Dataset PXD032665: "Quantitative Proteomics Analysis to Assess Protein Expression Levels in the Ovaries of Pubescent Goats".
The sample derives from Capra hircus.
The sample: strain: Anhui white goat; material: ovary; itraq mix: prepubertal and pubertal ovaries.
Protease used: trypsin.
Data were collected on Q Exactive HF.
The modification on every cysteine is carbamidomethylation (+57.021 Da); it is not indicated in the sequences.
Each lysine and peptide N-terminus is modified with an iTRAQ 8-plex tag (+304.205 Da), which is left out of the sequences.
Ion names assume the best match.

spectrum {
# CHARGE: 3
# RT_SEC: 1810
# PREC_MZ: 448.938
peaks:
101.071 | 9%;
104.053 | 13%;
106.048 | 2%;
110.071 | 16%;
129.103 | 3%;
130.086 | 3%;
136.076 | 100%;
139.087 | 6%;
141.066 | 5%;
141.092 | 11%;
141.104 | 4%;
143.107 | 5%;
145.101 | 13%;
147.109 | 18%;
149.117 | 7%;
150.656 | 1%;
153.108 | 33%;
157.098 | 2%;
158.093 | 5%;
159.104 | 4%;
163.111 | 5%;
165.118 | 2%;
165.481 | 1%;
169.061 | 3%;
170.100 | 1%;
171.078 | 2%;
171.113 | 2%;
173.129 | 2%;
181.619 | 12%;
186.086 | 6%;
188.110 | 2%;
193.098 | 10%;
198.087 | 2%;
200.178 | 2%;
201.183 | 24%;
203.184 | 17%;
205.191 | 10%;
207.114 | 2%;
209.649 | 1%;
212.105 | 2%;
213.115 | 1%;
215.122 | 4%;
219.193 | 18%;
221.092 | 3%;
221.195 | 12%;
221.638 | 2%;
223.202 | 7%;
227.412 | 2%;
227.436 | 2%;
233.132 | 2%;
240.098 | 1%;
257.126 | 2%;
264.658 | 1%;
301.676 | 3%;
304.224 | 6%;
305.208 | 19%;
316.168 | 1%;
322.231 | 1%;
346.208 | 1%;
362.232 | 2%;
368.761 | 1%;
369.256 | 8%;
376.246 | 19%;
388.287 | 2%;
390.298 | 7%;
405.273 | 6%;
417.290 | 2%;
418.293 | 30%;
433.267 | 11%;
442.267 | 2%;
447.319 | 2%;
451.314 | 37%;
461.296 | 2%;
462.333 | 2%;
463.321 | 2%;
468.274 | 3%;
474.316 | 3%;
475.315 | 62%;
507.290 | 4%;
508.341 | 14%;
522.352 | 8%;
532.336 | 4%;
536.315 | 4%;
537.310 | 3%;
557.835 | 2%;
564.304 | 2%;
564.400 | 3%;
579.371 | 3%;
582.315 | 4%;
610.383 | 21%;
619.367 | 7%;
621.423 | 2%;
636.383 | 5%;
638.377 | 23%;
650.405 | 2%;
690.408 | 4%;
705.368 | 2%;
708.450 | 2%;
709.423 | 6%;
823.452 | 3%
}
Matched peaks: y1 +K 451.314; y2 +A 522.352; b1 +L 418.293; b2 +G 475.315; b3 +Y 638.377; b5 +AN 823.452; y3-NH3 619.367; y4-NH3 690.408; a1 390.298; a2 447.319; a3 610.383; imm. Y 136.076; intact tag 305.208
Match: LGYANAK, high, 99%
Modified residues: only the fixed ones
Molecular formula: C47[13C]14H101N15[15N]2O16
Monoisotopic mass: 1343.8023 Da
Intensity explained: 41%
Cleavages seen: 5 of 6
Neutral mass: 1343.792 Da